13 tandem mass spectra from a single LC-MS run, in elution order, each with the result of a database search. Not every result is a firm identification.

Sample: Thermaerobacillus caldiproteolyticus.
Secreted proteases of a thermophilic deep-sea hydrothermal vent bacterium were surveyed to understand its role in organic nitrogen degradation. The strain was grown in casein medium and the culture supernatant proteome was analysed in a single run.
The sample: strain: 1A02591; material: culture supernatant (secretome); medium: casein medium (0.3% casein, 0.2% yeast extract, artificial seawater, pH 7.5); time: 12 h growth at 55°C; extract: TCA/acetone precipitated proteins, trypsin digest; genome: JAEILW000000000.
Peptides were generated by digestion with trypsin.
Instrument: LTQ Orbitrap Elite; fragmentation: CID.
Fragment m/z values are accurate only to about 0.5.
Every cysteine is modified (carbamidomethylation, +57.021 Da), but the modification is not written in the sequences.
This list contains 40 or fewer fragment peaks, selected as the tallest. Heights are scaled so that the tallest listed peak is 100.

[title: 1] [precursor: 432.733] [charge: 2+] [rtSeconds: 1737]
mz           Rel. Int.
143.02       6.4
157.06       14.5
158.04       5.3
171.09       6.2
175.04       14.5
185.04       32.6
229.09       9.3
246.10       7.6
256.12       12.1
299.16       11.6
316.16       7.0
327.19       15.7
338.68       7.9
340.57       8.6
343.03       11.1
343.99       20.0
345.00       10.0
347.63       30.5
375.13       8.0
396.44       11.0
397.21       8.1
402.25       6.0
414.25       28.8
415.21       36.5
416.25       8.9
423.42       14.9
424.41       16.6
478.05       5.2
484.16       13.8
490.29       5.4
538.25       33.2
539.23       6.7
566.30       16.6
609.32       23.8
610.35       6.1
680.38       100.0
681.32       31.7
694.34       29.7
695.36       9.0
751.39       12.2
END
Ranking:
- IAAAYEAR - 0.99
Cleavages seen: 7 of 7
Ion assignments:
- 680.38: y6
- 538.25: y4
- 185.04: b2
- 681.32: y6 isotope
- 609.32: y5
- 327.19: b4
- 175.04: y1
- 157.06: y1-H2O or a2
- 751.39: y7
- 256.12: b3
- 299.16: a4
- 229.09: y2-NH3
- 340.57: y6++
- 375.13: y3
- 246.10: y2
- 539.23: y4 isotope
- 610.35: y5 isotope
- 490.29: b5

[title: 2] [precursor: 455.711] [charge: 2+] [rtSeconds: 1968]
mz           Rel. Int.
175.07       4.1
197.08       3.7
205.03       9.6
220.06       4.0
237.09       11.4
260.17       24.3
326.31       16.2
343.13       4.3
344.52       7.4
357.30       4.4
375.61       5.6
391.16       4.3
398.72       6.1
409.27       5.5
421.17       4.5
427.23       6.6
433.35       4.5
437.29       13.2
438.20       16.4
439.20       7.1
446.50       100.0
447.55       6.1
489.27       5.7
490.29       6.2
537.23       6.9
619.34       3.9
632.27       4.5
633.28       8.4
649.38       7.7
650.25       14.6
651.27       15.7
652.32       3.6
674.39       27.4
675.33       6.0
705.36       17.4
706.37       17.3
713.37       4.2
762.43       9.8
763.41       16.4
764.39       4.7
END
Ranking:
- FGSEN[Deamidated]DLK - 0.98
Cleavages seen: 6 of 7
Ion assignments:
- 446.50: p-H2O++
- 260.17: y2
- 706.37: y6
- 763.41: y7
- 651.27: b6
- 205.03: b2
- 633.28: b6-H2O
- 490.29: y4
- 764.39: b7
- 421.17: b4
- 357.30: y3-H2O
- 619.34: y5
- 652.32: b6 isotope

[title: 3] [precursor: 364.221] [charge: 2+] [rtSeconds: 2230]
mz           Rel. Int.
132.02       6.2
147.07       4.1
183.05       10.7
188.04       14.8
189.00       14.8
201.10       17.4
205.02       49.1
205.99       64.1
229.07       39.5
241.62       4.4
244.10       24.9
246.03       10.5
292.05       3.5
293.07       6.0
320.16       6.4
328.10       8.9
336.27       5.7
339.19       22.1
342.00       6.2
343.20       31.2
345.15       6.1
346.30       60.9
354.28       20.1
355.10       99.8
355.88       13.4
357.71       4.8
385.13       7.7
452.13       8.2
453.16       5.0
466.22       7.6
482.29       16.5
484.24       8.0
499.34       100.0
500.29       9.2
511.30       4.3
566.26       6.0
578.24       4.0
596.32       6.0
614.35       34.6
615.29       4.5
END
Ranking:
- LDGVVPK - 0.98
Cleavages seen: 5 of 6
Ion assignments:
- 499.34: y5
- 355.10: p-H2O++
- 229.07: b2
- 614.35: y6
- 343.20: y3
- 244.10: y2
- 201.10: a2
- 482.29: y5-NH3
- 500.29: y5 isotope
- 484.24: b5
- 385.13: b4
- 466.22: b5-H2O
- 596.32: y6-H2O
- 615.29: y6 isotope
- 147.07: y1

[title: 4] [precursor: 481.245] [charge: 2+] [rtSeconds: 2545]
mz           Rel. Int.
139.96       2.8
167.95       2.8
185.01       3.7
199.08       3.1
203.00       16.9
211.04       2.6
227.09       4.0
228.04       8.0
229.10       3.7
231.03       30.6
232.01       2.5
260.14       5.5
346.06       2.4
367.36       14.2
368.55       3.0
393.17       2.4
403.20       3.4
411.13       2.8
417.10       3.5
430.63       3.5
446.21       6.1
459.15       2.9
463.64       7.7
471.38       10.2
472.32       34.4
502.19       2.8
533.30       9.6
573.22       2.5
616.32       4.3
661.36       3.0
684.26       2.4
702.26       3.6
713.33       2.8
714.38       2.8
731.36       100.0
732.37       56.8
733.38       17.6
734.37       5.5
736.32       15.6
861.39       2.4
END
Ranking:
- TEN[Deamidated]GLGEIK - 0.99
Cleavages seen: 6 of 8
Ion assignments:
- 731.36: y7
- 732.37: y7 isotope
- 472.32: p-H2O++
- 231.03: b2
- 203.00: a2
- 446.21: y4
- 260.14: y2
- 616.32: y6
- 702.26: b7
- 403.20: b4
- 713.33: y7-H2O
- 573.22: b6
- 684.26: b7-H2O
- 346.06: b3

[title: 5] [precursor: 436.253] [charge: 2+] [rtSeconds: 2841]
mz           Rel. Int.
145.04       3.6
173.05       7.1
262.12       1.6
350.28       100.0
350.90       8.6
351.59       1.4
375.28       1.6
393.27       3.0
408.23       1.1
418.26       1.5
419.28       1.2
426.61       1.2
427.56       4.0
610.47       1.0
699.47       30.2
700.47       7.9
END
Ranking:
- TAPNLLSR - 0.75
- another sequence or form - 0.25
Ion assignments:
- 350.28: y6++
- 699.47: y6
- 700.47: y6 isotope
- 173.05: b2
- 427.56: p-H2O++
- 145.04: a2
- 375.28: y3
- 610.47: b6

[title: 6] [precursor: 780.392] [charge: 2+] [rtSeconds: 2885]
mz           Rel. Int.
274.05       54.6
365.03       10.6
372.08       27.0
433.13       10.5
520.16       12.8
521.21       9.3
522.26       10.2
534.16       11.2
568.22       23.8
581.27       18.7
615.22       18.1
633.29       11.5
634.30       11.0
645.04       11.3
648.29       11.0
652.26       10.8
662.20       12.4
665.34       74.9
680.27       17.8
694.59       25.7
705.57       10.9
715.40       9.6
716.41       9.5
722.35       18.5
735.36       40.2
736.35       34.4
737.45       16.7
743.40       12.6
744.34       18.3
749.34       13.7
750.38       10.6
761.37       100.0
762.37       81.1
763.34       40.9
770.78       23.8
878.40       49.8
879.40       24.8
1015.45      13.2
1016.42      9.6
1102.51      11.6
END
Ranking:
- AVVDASHPFAEEASK picked at isotope +2 - 0.90
Cleavages seen: 5 of 14
Ion assignments:
- 878.40: y8
- 694.59: y13++
- 879.40: y8 isotope
- 680.27: b7
- 1015.45: y9
- 662.20: b7-H2O
- 1102.51: y10
- 645.04: y12++
- 1016.42: y9 isotope

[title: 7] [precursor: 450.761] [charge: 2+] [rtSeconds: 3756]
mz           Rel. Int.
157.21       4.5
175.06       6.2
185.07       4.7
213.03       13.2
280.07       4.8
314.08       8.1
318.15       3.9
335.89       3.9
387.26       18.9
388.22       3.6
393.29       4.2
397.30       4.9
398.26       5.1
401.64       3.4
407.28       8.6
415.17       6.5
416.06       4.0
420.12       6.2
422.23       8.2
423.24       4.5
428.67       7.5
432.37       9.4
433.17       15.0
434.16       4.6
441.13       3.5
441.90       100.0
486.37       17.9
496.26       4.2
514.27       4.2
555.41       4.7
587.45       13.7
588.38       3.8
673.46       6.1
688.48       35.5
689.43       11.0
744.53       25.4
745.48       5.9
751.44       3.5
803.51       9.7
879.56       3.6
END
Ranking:
- PDTTVIVR - 0.99
Cleavages seen: 6 of 7
Ion assignments:
- 441.90: p-H2O++
- 688.48: y6
- 387.26: y3
- 486.37: y4
- 587.45: y5
- 213.03: b2
- 689.43: y6 isotope
- 803.51: y7
- 314.08: b3
- 415.17: b4
- 175.06: y1
- 397.30: b4-H2O
- 185.07: a2
- 496.26: b5-H2O
- 514.27: b5
- 588.38: y5 isotope
- 388.22: y3 isotope

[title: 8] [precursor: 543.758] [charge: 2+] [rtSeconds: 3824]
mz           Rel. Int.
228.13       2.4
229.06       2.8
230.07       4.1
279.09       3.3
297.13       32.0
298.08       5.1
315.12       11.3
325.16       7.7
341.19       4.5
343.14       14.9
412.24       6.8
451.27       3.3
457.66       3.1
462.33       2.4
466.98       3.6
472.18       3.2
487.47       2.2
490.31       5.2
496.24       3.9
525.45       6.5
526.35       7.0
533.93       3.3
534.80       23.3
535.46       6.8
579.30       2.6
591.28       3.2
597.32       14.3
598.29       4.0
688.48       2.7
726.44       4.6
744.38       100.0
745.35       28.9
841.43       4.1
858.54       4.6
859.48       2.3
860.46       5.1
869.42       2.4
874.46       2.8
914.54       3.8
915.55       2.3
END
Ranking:
- GN[Deamidated]GIFTYDAK - 0.95
Cleavages seen: 6 of 9
Ion assignments:
- 744.38: y6
- 745.35: y6 isotope
- 534.80: p-H2O++
- 343.14: b4
- 597.32: y5
- 315.12: a4 or y3-H2O
- 325.16: b4-H2O
- 490.31: b5
- 230.07: b3
- 841.43: a8
- 598.29: y5 isotope
- 496.24: y4
- 914.54: y8
- 591.28: b6
- 472.18: b5-H2O
- 579.30: y5-H2O
- 869.42: b8
- 915.55: y8 isotope

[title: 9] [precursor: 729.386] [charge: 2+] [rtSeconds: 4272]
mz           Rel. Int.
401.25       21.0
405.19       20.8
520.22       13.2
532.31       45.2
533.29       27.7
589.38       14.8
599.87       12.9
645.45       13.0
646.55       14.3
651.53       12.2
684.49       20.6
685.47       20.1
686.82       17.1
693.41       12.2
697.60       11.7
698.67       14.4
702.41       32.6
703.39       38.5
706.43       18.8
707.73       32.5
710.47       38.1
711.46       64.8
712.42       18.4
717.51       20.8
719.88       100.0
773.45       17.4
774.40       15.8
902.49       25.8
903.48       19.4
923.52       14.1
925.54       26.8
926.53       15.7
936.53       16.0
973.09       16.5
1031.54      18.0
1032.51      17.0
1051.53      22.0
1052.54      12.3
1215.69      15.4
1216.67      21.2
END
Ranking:
- LQALEEAGIGN[Deamidated]VSR - 0.55
- LQ[Deamidated]ALEEAGIGNVSR - 0.15
- another sequence or form - 0.30
Ion assignments (best match):
- 719.88: p-H2O++
- 703.39: y7
- 533.29: y5
- 925.54: b9
- 1216.67: y12
- 684.49: b6
- 903.48: y9
- 1032.51: y10
- 774.40: y8
- 926.53: b9 isotope

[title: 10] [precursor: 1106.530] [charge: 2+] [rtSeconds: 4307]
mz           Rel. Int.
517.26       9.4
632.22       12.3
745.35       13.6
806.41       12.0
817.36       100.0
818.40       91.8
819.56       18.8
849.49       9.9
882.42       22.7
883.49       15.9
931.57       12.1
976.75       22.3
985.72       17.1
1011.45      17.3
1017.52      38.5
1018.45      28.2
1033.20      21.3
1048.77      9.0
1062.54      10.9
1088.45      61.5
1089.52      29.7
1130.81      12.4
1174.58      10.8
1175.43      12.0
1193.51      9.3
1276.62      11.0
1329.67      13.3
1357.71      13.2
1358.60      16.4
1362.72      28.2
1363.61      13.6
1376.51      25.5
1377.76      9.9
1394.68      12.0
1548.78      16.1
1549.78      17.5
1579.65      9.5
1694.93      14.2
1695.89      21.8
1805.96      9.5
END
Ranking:
- NKYEQWSTYEHLDQELK picked at isotope +1 - 0.90
Cleavages seen: 10 of 16
Ion assignments:
- 1362.72: y11
- 882.42: y7
- 1033.20: b16++
- 1549.78: y12 isotope
- 1011.45: y8
- 1548.78: y12
- 883.49: y7 isotope
- 1694.93: b13
- 1363.61: y11 isotope
- 745.35: y6
- 1329.67: b10
- 632.22: y5
- 1174.58: y9
- 849.49: b6
- 1579.65: b12
- 1805.96: y14
- 517.26: y4 or b4-H2O

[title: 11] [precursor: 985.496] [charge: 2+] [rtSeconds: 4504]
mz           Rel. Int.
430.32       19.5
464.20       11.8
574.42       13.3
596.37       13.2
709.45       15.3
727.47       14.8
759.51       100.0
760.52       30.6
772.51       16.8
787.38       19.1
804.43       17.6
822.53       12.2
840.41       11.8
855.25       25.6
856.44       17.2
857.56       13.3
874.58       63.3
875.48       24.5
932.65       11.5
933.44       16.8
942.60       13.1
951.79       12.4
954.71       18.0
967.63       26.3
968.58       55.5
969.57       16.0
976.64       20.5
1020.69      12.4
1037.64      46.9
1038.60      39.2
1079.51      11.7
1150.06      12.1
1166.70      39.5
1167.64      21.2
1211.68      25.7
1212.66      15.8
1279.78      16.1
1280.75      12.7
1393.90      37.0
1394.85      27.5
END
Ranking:
- FNSDINLEYN[Deamidated]GKTVNLK - 0.95
Cleavages seen: 9 of 16
Ion assignments:
- 759.51: y7
- 874.58: y8
- 1037.64: y9
- 1166.70: y10
- 1038.60: y9 isotope
- 1393.90: y12
- 760.52: y7 isotope
- 1394.85: y12 isotope
- 1211.68: b10
- 855.25: y15++
- 875.48: y8 isotope
- 1167.64: y10 isotope
- 976.64: p-H2O++
- 787.38: b7-NH3
- 804.43: b7
- 933.44: b8
- 1279.78: y11
- 1212.66: b10 isotope
- 574.42: y5
- 1280.75: y11 isotope
- 1020.69: y9-NH3
- 464.20: b4
- 1079.51: b9-NH3

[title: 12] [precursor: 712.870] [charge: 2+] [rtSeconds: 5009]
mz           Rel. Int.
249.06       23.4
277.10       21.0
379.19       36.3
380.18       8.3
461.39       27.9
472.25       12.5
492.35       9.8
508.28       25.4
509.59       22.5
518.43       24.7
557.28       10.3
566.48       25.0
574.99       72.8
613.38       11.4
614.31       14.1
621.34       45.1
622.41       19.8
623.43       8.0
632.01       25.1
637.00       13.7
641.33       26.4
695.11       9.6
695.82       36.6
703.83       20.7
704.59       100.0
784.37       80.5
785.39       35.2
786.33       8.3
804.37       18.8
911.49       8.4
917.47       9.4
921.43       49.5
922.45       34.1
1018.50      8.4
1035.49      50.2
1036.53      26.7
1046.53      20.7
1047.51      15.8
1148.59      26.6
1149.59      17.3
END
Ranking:
- YLLNHYLEGFR - 0.99
Cleavages seen: 7 of 10
Ion assignments:
- 784.37: y6
- 574.99: y9++
- 1035.49: y8
- 921.43: y7
- 621.34: y5
- 379.19: y3
- 785.39: y6 isotope
- 922.45: y7 isotope
- 461.39: y7++
- 1036.53: y8 isotope
- 1148.59: y9
- 641.33: b5
- 508.28: y4
- 518.43: y8++
- 249.06: a2
- 277.10: b2
- 1046.53: b8
- 703.83: p-H2O++
- 622.41: y5 isotope
- 804.37: b6
- 1149.59: y9 isotope
- 1047.51: b8 isotope
- 613.38: a5
- 917.47: b7
- 1018.50: y8-NH3 or a8
- 380.18: y3 isotope

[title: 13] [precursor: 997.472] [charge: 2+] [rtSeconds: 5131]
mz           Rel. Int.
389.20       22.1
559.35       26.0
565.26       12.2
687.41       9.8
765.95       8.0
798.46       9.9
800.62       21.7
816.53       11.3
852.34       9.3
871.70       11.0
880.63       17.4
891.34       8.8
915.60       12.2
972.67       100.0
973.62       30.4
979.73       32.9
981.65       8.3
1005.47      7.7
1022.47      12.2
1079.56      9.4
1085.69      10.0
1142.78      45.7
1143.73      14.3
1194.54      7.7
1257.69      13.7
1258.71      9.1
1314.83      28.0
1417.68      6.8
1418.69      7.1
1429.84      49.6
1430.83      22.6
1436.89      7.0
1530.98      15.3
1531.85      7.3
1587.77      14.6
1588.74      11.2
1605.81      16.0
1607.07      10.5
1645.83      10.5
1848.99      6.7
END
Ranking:
- SFNDTN[Deamidated]GDGIGDLQGIIEK - 0.98
Cleavages seen: 14 of 18
Ion assignments:
- 972.67: y9
- 1429.84: y14
- 1142.78: y11
- 973.62: y9 isotope
- 1314.83: y13
- 559.35: y5
- 1430.83: y14 isotope
- 389.20: y3
- 800.62: y7
- 880.63: y17++
- 1605.81: b16
- 1530.98: y15
- 1587.77: b16-H2O
- 1143.73: y11 isotope
- 1257.69: y12
- 565.26: b5
- 915.60: y8
- 1022.47: b10
- 871.70: y17-H2O++
- 1645.83: y16
- 1085.69: y10
- 687.41: y6
- 1079.56: b11
- 852.34: b8
- 1258.71: y12 isotope
- 891.34: b9-H2O
- 765.95: y15++
- 1194.54: b12
- 1005.47: b10-NH3
- 1531.85: y15 isotope
- 1418.69: b14-NH3
- 1417.68: b14-H2O